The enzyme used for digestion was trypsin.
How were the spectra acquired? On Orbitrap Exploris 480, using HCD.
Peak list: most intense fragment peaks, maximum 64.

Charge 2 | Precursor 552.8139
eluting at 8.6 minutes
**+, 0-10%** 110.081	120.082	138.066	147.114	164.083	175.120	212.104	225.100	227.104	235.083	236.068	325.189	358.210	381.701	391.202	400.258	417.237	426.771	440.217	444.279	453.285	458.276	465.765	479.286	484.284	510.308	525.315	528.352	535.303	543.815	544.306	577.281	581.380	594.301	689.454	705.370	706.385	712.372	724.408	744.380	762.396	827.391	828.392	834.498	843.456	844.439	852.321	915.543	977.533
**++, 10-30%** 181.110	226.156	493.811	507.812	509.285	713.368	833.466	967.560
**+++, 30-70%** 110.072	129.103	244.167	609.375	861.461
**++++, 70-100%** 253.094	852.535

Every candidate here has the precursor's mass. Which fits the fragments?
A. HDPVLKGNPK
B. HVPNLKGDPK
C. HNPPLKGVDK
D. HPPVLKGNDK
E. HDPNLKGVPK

Candidate E.

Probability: 0.99
Labelled peaks: b(2) (253.094), y(8) (852.535), y(2) (244.167), Imm-H (110.072), internal-PNLKGV (609.375), y(1)-H2O (129.103), b(8) (861.461), y(2)-H2O (226.156), y(9) (967.560), a(8) (833.466), internal-PNLKG (510.308), y(1) (147.114), internal-PNLK (453.285), y(4) (400.258), y(8)^2 (426.771), p-NH3^2 (544.306), b(5) (577.281), internal-PNL (325.189), b(6) (705.370), b(7) (762.396), y(9)^2 (484.284), internal-PN (212.104), b(2)-H2O (235.083), y(5) (528.352), b(7)-H2O (744.380), b(7)^2 (381.701), a(2) (225.100), b(8)-NH3 (844.439), internal-DPNL (440.217), b(8)-H2O (843.456)